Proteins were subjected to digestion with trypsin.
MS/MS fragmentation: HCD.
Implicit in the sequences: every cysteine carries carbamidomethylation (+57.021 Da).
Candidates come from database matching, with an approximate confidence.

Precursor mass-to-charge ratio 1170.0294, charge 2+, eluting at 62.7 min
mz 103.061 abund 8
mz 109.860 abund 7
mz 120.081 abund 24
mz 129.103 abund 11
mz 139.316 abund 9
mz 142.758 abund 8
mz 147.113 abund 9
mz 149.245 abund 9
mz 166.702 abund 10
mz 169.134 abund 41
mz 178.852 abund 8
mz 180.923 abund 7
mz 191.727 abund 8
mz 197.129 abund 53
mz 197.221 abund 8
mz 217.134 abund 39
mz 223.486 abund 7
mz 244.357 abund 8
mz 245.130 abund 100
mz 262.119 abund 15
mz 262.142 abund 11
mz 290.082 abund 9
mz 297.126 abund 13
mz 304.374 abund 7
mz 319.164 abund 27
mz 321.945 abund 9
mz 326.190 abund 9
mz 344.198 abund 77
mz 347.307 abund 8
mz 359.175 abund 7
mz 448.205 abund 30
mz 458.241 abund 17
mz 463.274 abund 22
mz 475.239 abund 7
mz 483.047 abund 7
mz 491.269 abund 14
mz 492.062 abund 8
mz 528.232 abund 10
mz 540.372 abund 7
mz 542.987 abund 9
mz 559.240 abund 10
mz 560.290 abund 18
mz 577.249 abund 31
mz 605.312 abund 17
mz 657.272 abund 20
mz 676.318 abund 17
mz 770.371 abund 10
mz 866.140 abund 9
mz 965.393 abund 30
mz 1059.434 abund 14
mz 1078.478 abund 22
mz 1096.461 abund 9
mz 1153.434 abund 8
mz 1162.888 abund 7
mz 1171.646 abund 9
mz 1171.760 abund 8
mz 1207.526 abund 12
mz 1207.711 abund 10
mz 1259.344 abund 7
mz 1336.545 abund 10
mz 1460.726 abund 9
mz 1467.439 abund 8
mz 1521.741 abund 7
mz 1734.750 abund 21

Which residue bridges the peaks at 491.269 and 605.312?
They sit 114.043 apart, and that matches asparagine (N) (residue mass 114.043).

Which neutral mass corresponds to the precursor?
Take the m/z, subtract 1.00728, multiply what remains by 2, and you get 2338.044 Da.

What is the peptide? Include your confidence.
FPVFNPATEEELCQ[+0.9840]VEEGDK
Probability: 99%

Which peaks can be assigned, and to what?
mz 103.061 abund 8 unassigned
mz 109.860 abund 7 unassigned
mz 120.081 abund 24 Imm-F
mz 129.103 abund 11 y1-H2O
mz 139.316 abund 9 unassigned
mz 142.758 abund 8 unassigned
mz 147.113 abund 9 y1
mz 149.245 abund 9 unassigned
mz 166.702 abund 10 unassigned
mz 169.134 abund 41 internal PV-CO
mz 178.852 abund 8 unassigned
mz 180.923 abund 7 unassigned
mz 191.727 abund 8 unassigned
mz 197.129 abund 53 internal PV
mz 197.221 abund 8 unassigned
mz 217.134 abund 39 a2
mz 223.486 abund 7 unassigned
mz 244.357 abund 8 unassigned
mz 245.130 abund 100 b2
mz 262.119 abund 15 internal FN
mz 262.142 abund 11 y2
mz 290.082 abund 9 internal CQ[+0.9840]
mz 297.126 abund 13 unassigned
mz 304.374 abund 7 unassigned
mz 319.164 abund 27 y3
mz 321.945 abund 9 unassigned
mz 326.190 abund 9 b3-H2O
mz 344.198 abund 77 b3
mz 347.307 abund 8 unassigned
mz 359.175 abund 7 internal FNP
mz 448.205 abund 30 y4
mz 458.241 abund 17 internal PVFN
mz 463.274 abund 22 a4
mz 475.239 abund 7 unassigned
mz 483.047 abund 7 unassigned
mz 491.269 abund 14 b4
mz 492.062 abund 8 unassigned
mz 528.232 abund 10 internal PATEE
mz 540.372 abund 7 unassigned
mz 542.987 abund 9 unassigned
mz 559.240 abund 10 y5-H2O
mz 560.290 abund 18 unassigned
mz 577.249 abund 31 y5
mz 605.312 abund 17 b5
mz 657.272 abund 20 internal PATEEE
mz 676.318 abund 17 y6
mz 770.371 abund 10 unassigned
mz 866.140 abund 9 unassigned
mz 965.393 abund 30 y8
mz 1059.434 abund 14 unassigned
mz 1078.478 abund 22 y9
mz 1096.461 abund 9 unassigned
mz 1153.434 abund 8 unassigned
mz 1162.888 abund 7 unassigned
mz 1171.646 abund 9 unassigned
mz 1171.760 abund 8 unassigned
mz 1207.526 abund 12 y10
mz 1207.711 abund 10 unassigned
mz 1259.344 abund 7 unassigned
mz 1336.545 abund 10 unassigned
mz 1460.726 abund 9 unassigned
mz 1467.439 abund 8 unassigned
mz 1521.741 abund 7 unassigned
mz 1734.750 abund 21 y15

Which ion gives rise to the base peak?
The peak at m/z 245.130 is b2: the first 2 residues (FP), charge 1+.

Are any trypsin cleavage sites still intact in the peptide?
None.